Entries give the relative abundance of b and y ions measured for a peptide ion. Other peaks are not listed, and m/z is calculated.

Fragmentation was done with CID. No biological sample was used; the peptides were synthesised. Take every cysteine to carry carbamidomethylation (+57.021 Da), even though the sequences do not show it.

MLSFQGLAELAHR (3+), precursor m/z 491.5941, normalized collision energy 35
156.593	1	y2++
175.119	1	y1+
192.111	1	y3++
245.132	7	b2+
248.653	1	y4++
312.178	1	y2+
313.174	1	y5++
332.164	1	b3+
348.693	1	y6++
383.215	1	y3+
405.235	1	y7++
433.746	1	y8++
479.232	1	b4+
496.299	1	y4+
497.775	1	y9++
571.309	3	y10++
607.291	1	b5+
614.825	100	y11++
625.342	1	y5+
649.832	1	b12++
664.312	1	b6+
671.367	23	y12++
696.379	1	y6+
777.396	1	b7+
809.463	1	y7+
848.433	1	b8+
866.484	1	y8+
977.476	1	b9+
994.543	1	y9+
1090.560	1	b10+
1161.597	1	b11+

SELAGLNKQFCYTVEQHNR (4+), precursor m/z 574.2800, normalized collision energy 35
175.119	1	y1+
185.431	3	y4+++
213.614	1	y3++
217.082	100	b2+
228.446	1	y5+++
261.468	1	y6+++
277.643	3	y4++
289.162	6	y2+
295.151	1	y7+++
330.166	67	b3+
342.165	5	y5++
349.505	1	y8+++
391.699	4	y6++
401.203	46	b4+
402.849	10	y9+++
407.227	7	b8++
426.221	5	y3+
442.223	13	y7++
451.872	17	y10+++
458.225	9	b5+
471.256	21	b9++
494.558	3	y11+++
523.754	32	y8++
537.256	23	y12+++
554.279	12	y4+
603.770	33	y9++
624.806	9	b11++
669.319	2	b17+++
677.304	39	y10++
683.322	10	y5+
685.352	4	b7+
706.337	5	b12++
707.334	2	b18+++
736.360	17	y18+++
741.333	36	y11++
756.861	2	b13++
782.390	5	y6+
805.381	2	y12++
806.395	3	b14++
813.446	5	b8+
862.402	6	y13++
870.917	3	b15++
883.438	3	y7+
918.944	1	y14++
934.946	1	b16++
941.505	6	b9+
947.455	2	y15++
982.973	1	y16++
1003.475	1	b17++
1039.516	1	y17++
1046.501	1	y8+
1060.497	1	b18++
1088.573	1	b10+
1248.604	1	b11+
1411.667	1	b12+

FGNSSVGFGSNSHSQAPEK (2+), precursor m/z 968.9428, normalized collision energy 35
319.140	1	b3+
373.208	20	y3+
444.245	21	y4+
499.239	2	y9++
571.265	3	y11++
572.304	2	y5+
592.273	3	b6+
639.779	1	b13++
644.799	4	y12++
659.336	18	y6+
673.310	2	y13++
683.295	1	b14++
722.844	2	y14++
766.360	7	y15++
796.362	11	b8+
796.395	11	y7+
809.876	6	y16++
831.369	2	b17++
853.384	5	b9+
866.898	6	y17++
883.427	17	y8+
895.409	7	y18++
940.416	8	b10+
1054.459	4	b11+
1084.502	13	y10+
1141.491	46	b12+
1141.523	46	y11+
1278.550	21	b13+
1288.592	21	y12+
1345.613	100	y13+
1365.582	9	b14+
1444.682	10	y14+
1531.714	12	y15+
1564.677	50	b16+
1618.746	1	y16+
1789.810	3	y18+
1790.773	4	b18+

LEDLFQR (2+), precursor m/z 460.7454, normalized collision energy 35
175.119	6	y1+
243.134	34	b2+
282.169	1	y4++
303.178	8	y2+
358.161	15	b3+
404.203	3	y6++
450.246	24	y3+
471.245	4	b4+
563.330	10	y4+
618.313	4	b5+
678.357	100	y5+
746.372	4	b6+
807.400	9	y6+

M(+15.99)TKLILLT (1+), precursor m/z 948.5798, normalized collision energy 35
346.234	1	y3+
377.185	2	b3+
459.318	1	y4+
490.269	8	b4+
572.402	1	y5+
603.353	24	b5+
700.497	5	y6+
716.438	37	b6+
801.544	15	y7+
829.522	100	b7+

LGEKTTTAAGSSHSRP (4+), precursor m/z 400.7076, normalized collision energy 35
116.071	1	y1+
166.092	1	y4+++
171.113	2	b2+
180.106	1	y3++
195.103	1	y5+++
224.114	1	y6+++
243.121	1	y7+++
248.635	2	y4++
265.153	1	b5++
266.800	4	y8+++
272.172	1	y2+
290.479	8	y9+++
292.151	2	y5++
300.155	1	b3+
315.676	2	b6++
324.162	6	y10+++
335.667	4	y6++
357.844	2	y11+++
359.204	4	y3+
364.178	22	y7++
366.200	5	b7++
414.542	1	b13+++
428.250	4	b4+
434.225	5	y13+++
435.215	29	y9++
437.237	2	b9++
443.553	1	b14+++
477.239	7	y14+++
485.739	13	y10++
495.587	4	b15+++
496.246	100	y15+++
496.263	100	y4+
509.264	1	b11++
529.298	1	b5+
552.780	1	b12++
583.295	1	y5+
586.786	2	y12++
621.310	1	b13++
630.346	3	b6+
650.834	1	y13++
670.327	1	y6+
715.355	1	y14++
727.348	1	y7+
731.393	3	b7+
798.385	1	y8+
802.430	1	b8+
869.422	1	y9+

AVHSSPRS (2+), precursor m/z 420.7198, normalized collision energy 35
171.113	2	b2+
198.106	1	b4++
262.151	1	y2+
267.138	1	y5++
290.148	7	b6++
308.172	13	b3+
335.667	100	y6++
359.204	5	y3+
368.198	3	b7++
385.201	5	y7++
395.204	4	b4+
446.236	8	y4+
482.236	1	b5+
533.268	28	y5+
579.289	1	b6+
670.327	6	y6+
735.390	1	b7+
769.395	1	y7+

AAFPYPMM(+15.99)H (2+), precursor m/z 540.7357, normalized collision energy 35
156.077	4	y1+
266.106	1	y4++
290.150	21	b3+
303.112	1	y2+
347.638	1	y5++
387.203	2	b4+
396.164	87	y6++
434.153	1	y3+
469.699	100	y7++
505.217	3	y8++
531.205	28	y4+
550.266	5	b5+
647.319	1	b6+
694.269	4	y5+
778.359	1	b7+
791.321	86	y6+
925.395	8	b8+
938.390	1	y7+
1009.427	1	y8+

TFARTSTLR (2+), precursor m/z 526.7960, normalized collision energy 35
175.119	54	y1+
249.123	29	b2+
288.203	9	y2+
289.158	1	b5++
289.169	1	y5++
320.160	5	b3+
332.674	2	b6++
383.198	6	b7++
389.251	12	y3+
476.262	56	b4+
476.272	56	y8++
476.283	56	y4+
577.309	52	b5+
577.330	52	y5+
664.341	17	b6+
733.432	9	y6+
765.389	30	b7+
804.469	4	y7+
878.473	100	b8+
951.537	1	y8+

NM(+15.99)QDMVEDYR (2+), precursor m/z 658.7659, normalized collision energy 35
262.086	28	b2+
338.182	86	y2+
341.164	1	y5++
390.144	7	b3+
406.684	1	y6++
453.209	38	y3+
464.197	1	y7++
505.171	19	b4+
528.227	5	y8++
582.252	100	y4+
601.744	29	y9++
636.212	27	b5+
681.320	56	y5+
735.280	29	b6+
812.361	34	y6+
864.323	15	b7+
927.388	60	y7+
979.350	48	b8+
1055.446	82	y8+
1142.413	5	b9+
1202.482	1	y9+

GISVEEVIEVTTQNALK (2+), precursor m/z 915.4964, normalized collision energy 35
258.145	1	b3+
260.197	1	y2+
331.234	4	y3+
357.213	1	b4+
445.277	39	y4+
486.256	2	b5+
502.275	1	y9++
573.336	20	y5+
608.351	1	y11++
615.298	4	b6+
674.383	76	y6+
714.367	25	b7+
737.393	1	y13++
775.431	100	y7+
786.928	4	y14++
827.451	29	b8+
830.444	2	y15++
874.499	55	y8+
956.494	25	b9+
1003.542	79	y9+
1055.562	55	b10+
1116.626	63	y10+
1156.610	44	b11+
1215.694	16	y11+
1257.657	6	b12+
1344.737	10	y12+
1385.716	26	b13+
1473.780	7	y13+
1499.759	6	b14+
1570.796	13	b15+
1572.848	1	y14+
1659.880	1	y15+
1683.880	16	b16+